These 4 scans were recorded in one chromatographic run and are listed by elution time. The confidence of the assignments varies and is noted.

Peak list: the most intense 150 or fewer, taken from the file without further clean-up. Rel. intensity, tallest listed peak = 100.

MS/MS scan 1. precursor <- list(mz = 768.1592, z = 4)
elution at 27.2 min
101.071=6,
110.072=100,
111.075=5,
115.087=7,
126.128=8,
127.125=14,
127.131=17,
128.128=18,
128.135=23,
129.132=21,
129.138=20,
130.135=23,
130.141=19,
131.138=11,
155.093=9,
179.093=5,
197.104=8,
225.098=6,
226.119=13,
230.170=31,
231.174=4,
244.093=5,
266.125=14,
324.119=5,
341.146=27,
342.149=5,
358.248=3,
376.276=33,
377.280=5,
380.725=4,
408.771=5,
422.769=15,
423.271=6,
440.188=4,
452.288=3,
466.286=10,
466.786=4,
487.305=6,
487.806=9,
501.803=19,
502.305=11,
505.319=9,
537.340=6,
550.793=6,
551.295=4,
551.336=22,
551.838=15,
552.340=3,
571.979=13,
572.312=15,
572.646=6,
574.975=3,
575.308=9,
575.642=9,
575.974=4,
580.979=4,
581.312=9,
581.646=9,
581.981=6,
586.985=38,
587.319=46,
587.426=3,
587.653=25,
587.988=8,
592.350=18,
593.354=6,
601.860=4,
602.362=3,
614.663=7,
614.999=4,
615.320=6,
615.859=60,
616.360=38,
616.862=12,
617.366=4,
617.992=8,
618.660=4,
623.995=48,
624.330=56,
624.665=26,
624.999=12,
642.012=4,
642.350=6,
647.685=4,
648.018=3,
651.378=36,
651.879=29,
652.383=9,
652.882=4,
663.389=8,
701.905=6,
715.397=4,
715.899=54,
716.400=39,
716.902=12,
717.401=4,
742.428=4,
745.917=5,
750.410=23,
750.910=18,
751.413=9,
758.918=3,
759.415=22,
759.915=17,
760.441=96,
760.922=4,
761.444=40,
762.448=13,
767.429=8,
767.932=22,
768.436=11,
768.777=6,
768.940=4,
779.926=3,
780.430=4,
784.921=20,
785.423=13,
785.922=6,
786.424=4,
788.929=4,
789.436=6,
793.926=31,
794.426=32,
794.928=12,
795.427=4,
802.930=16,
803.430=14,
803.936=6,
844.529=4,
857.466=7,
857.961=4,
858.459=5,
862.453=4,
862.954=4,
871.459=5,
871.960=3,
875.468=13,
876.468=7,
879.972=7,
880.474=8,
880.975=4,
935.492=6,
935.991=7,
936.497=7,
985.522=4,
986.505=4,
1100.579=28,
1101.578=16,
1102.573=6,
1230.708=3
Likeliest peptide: [+229.1629]-K[+229.1629]QESAVEAESSHQVPQDPASEK[+229.1629] via the M+1 peak, probability 0.99
Modifications: a TMT 6/10/11-plex tag on the N-terminus, a TMT 6/10/11-plex tag on K1 and a TMT 6/10/11-plex tag on K22
Calculated mass: 3067.6031 Da
Explained intensity: 78%
Ion assignments: 101.07 (immonium Q) | 110.07 (immonium H) | 111.08 (immonium H 13C) | 126.13 (reporter) | 127.13 (reporter) | 127.13 (reporter) | 128.13 (reporter) | 128.14 (reporter) | 129.13 (reporter) | 129.14 (reporter) | 130.14 (reporter) | 130.14 (reporter) | 131.14 (reporter) | 197.10 (internal-SH-28) | 225.10 (internal-SH) | 226.12 (internal-PQ) | 230.17 (tag ion) | 231.17 (tag ion 13C) | 244.09 (internal-QD) | 266.13 (internal-HQ) | 341.15 (internal-PQD) | 342.15 (internal-PQD 13C) | 358.25 (b2^2) | 376.28 (y1) | 377.28 (y1 13C) | 380.73 (y5^2) | 422.77 (b3^2) | 423.27 (b3^2 13C) | 440.19 (internal-SSHQ) | 466.29 (b4^2) | 466.79 (b4^2 13C) | 487.31 (y2-18) | 501.80 (b5^2) | 502.31 (b5^2 13C) | 505.32 (y2) | 550.79 (y8^2) | 551.30 (y8^2 13C) | 551.34 (b6^2) | 551.84 (b6^2 13C) | 552.34 (b6^2 13C2) | 581.31 (b12^3) | 581.65 (b12^3 13C) | 581.98 (b12^3 13C2) | 587.43 (b1) | 592.35 (y3) | 593.35 (y3 13C) | 615.86 (b7^2) | 616.36 (b7^2 13C) | 616.86 (b7^2 13C2) | 617.37 (b7^2 13C3) | 624.00 (b13^3) | 624.33 (b13^3 13C) | 624.67 (b13^3 13C2) | 625.00 (b13^3 13C3) | 651.38 (b8^2) | 651.88 (b8^2 13C) | 652.38 (b8^2 13C2) | 652.88 (b8^2 13C3) | 663.39 (y4) | 715.90 (b9^2) | 716.40 (b9^2 13C) | 716.90 (b9^2 13C2) | 717.40 (b9^2 13C3) | 742.43 (y5-18) | 750.41 (b10-18^2) | 750.91 (b10-18^2 13C) | 751.41 (b10-18^2 13C2) | 759.42 (b10^2) | 759.92 (b10^2 13C) | 760.44 (y5) | 761.44 (y5 13C) | 762.45 (y5 13C2) | 793.93 (b11-18^2) | 794.43 (b11-18^2 13C) | 794.93 (b11-18^2 13C2) | 795.43 (b11-18^2 13C3) | 802.93 (b11^2) | 803.43 (b11^2 13C) | 803.94 (b11^2 13C2) | 844.53 (b3) | 857.47 (y6-18) | 862.45 (b12-18^2) | 862.95 (b12-18^2 13C) | 871.46 (b12^2) | 871.96 (b12^2 13C) | 875.47 (y6) | 876.47 (y6 13C) | 935.49 (b13^2) | 935.99 (b13^2 13C) | 936.50 (b13^2 13C2) | 985.52 (y7-18) | 986.51 (y7-17) | 1100.58 (y8) | 1101.58 (y8 13C) | 1102.57 (y8 13C2) | 1230.71 (b7)

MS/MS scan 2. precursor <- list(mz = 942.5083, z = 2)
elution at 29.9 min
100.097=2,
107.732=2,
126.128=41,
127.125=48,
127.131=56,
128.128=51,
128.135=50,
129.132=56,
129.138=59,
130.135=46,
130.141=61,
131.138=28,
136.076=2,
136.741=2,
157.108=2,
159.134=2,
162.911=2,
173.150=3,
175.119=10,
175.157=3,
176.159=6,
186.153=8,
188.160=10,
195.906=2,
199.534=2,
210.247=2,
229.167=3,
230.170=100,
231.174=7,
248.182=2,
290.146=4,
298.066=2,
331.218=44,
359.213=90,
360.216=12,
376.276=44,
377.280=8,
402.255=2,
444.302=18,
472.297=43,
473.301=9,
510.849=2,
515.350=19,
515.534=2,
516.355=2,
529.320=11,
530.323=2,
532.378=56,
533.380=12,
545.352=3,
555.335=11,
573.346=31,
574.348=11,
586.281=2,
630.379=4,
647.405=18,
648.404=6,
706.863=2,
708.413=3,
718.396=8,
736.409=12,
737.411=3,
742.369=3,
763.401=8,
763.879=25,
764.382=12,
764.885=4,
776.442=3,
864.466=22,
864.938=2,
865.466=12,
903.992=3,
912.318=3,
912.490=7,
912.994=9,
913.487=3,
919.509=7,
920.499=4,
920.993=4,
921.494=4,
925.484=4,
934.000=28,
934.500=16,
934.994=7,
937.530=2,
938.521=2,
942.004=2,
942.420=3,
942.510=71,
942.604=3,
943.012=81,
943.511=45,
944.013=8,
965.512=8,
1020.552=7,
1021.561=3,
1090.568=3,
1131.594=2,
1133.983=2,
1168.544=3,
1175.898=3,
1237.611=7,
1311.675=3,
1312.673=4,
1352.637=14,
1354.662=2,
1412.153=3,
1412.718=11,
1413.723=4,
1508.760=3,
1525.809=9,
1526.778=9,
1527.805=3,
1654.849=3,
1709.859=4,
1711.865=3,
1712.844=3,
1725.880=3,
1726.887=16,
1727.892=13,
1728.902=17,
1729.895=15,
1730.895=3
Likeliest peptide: [+229.1629]-ELTYQTE[+14.0157]EDRK[+229.1629], probability 0.90
Modifications: a TMT 6/10/11-plex tag on the N-terminus, methylation on E7 and a TMT 6/10/11-plex tag on K11
Calculated mass: 1883.0042 Da
Explained intensity: 83%
Ion assignments: 126.13 (reporter) | 127.13 (reporter) | 127.13 (reporter) | 128.13 (reporter) | 128.14 (reporter) | 129.13 (reporter) | 129.14 (reporter) | 130.14 (reporter) | 130.14 (reporter) | 131.14 (reporter) | 136.08 (immonium Y) | 230.17 (tag ion) | 231.17 (tag ion 13C) | 331.22 (a1) | 359.21 (b1) | 360.22 (b1 13C) | 376.28 (y1) | 377.28 (y1 13C) | 444.30 (a2) | 472.30 (b2) | 473.30 (b2 13C) | 515.35 (y2-17) | 516.36 (y2-17 13C) | 532.38 (y2) | 533.38 (y2 13C) | 545.35 (a3) | 555.34 (b3-18) | 573.35 (b3) | 574.35 (b3 13C) | 630.38 (y3-17) | 647.41 (y3) | 648.40 (y3 13C) | 706.86 (y9^2) | 708.41 (a4) | 718.40 (b4-18) | 736.41 (b4) | 737.41 (b4 13C) | 763.40 (y10^2) | 776.44 (y4) | 864.47 (b5) | 865.47 (b5 13C) | 919.51 (y5) | 934.00 (precursor-17^2) | 934.50 (precursor-17^2 13C) | 934.99 (precursor-17^2 13C2) | 942.51 (precursor^2) | 943.01 (precursor^2 13C) | 943.51 (precursor^2 13C2) | 944.01 (precursor^2 13C3) | 965.51 (b6) | 1020.55 (y6) | 1021.56 (y6 13C) | 1090.57 (b7-18) | 1131.59 (y7-17) | 1237.61 (b8) | 1311.68 (y8) | 1312.67 (y8 13C) | 1352.64 (b9) | 1412.72 (y9) | 1413.72 (y9 13C) | 1525.81 (y10)

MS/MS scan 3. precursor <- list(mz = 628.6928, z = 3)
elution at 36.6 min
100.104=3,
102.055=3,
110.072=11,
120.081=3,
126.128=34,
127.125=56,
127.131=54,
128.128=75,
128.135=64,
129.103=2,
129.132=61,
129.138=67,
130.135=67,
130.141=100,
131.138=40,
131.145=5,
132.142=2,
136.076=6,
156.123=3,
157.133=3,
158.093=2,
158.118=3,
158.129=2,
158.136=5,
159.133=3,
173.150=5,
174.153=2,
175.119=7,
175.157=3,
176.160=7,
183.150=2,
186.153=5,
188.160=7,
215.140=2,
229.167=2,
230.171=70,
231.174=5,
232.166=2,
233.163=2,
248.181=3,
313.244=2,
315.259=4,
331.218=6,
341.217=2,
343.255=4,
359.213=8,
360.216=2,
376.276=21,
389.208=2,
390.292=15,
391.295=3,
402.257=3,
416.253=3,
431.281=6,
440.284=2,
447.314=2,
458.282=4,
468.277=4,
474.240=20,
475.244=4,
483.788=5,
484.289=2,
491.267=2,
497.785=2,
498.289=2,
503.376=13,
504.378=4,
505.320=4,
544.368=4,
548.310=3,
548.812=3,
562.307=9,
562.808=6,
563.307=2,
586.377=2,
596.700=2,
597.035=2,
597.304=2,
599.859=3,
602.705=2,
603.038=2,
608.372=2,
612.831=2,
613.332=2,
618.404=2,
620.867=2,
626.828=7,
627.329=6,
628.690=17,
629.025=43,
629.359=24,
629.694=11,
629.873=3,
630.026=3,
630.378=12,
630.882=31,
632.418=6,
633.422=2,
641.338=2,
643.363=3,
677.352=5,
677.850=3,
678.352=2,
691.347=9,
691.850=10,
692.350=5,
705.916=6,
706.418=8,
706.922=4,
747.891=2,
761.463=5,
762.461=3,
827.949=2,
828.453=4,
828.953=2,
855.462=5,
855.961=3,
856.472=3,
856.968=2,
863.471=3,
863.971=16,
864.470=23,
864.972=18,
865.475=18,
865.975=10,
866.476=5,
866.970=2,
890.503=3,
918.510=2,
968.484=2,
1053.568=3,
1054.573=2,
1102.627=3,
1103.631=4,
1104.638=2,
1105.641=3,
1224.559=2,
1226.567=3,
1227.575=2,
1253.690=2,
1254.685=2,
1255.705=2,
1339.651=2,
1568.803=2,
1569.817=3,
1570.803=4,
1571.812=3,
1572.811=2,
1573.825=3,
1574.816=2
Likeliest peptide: no confident match

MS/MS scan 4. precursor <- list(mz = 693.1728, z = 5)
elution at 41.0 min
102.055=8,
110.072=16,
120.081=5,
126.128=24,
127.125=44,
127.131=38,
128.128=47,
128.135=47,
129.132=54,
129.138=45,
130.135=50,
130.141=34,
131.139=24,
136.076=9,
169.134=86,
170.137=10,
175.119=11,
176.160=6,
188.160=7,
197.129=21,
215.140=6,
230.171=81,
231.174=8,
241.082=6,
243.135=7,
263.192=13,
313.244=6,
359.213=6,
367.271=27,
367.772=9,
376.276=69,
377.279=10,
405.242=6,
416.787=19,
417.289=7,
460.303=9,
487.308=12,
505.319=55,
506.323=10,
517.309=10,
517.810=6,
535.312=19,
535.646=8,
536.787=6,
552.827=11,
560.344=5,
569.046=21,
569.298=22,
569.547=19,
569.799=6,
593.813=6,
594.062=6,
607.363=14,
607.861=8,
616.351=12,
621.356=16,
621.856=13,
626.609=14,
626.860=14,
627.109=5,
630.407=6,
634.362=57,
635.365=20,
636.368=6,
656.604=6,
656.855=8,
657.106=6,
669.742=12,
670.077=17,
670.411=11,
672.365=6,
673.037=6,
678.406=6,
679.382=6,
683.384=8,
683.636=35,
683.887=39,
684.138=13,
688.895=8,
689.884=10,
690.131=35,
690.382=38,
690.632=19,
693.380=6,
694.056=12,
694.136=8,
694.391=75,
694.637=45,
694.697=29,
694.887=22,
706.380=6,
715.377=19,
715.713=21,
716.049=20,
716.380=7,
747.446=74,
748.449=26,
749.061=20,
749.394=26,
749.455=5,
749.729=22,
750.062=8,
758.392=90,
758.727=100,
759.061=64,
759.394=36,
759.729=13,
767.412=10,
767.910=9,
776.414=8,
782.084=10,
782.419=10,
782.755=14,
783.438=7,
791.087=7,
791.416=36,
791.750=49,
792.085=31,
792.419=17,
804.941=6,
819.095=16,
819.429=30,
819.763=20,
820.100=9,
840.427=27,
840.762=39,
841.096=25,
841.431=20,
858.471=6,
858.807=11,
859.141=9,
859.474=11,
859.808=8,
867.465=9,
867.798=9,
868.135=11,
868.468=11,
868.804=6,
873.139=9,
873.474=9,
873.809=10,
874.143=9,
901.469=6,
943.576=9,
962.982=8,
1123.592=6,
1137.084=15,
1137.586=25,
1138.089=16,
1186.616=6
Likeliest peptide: [+229.1629]-EK[+229.1629]VW[+31.9898]AHYEERPVEEVM[+15.9949]PVLEEK[+229.1629], probability 0.85
Modifications: a TMT 6/10/11-plex tag on the N-terminus, a TMT 6/10/11-plex tag on K2, dioxidation on W4, oxidation on M16 and a TMT 6/10/11-plex tag on K22
Calculated mass: 3460.8157 Da
Explained intensity: 56%
Ion assignments: 102.06 (immonium E) | 110.07 (immonium H) | 126.13 (reporter) | 127.13 (reporter) | 127.13 (reporter) | 128.13 (reporter) | 128.14 (reporter) | 129.13 (reporter) | 129.14 (reporter) | 130.14 (reporter) | 130.14 (reporter) | 131.14 (reporter) | 136.08 (immonium Y) | 230.17 (tag ion) | 231.17 (tag ion 13C) | 359.21 (b1) | 376.28 (y1) | 377.28 (y1 13C) | 487.31 (y2-18) | 505.32 (y2) | 506.32 (y2 13C) | 517.31 (b4^2) | 517.81 (b4^2 13C) | 552.83 (b5^2) | 616.35 (y3-18) | 621.36 (b6^2) | 621.86 (b6^2 13C) | 634.36 (y3) | 635.37 (y3 13C) | 636.37 (y3 13C2) | 672.37 (b12^3) | 715.38 (b13^3) | 715.71 (b13^3 13C) | 716.05 (b13^3 13C2) | 716.38 (b13^3 13C3) | 747.45 (y4) | 748.45 (y4 13C) | 749.46 (y4 13C2) | 758.39 (b14^3) | 758.73 (b14^3 13C) | 759.06 (b14^3 13C2) | 759.39 (b14^3 13C3) | 767.41 (b8^2) | 767.91 (b8^2 13C) | 791.42 (b15^3) | 791.75 (b15^3 13C) | 792.09 (b15^3 13C2) | 792.42 (b15^3 13C3) | 840.43 (b16^3) | 840.76 (b16^3 13C) | 841.10 (b16^3 13C2) | 841.43 (b16^3 13C3) | 901.47 (b10-17^2) | 1137.08 (b14^2) | 1137.59 (b14^2 13C) | 1138.09 (b14^2 13C2) | 1186.62 (b15^2)

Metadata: The sample is from Mus musculus. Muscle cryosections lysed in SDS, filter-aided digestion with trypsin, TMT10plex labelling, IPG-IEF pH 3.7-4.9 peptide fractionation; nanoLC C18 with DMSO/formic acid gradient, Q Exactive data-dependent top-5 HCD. Conditions of this sample: strain: C57BL/6 background; material: tibialis anterior muscle; health: mixed: healthy and Duchenne muscular dystrophy models; time: 16 weeks of age; multiplexed genotypes: wild type, mdx, mdx52 (3 mice each); fraction: IEF fraction 55. The enzyme used for digestion was trypsin. The mass spectrometer used was Q Exactive, with HCD as the fragmentation method.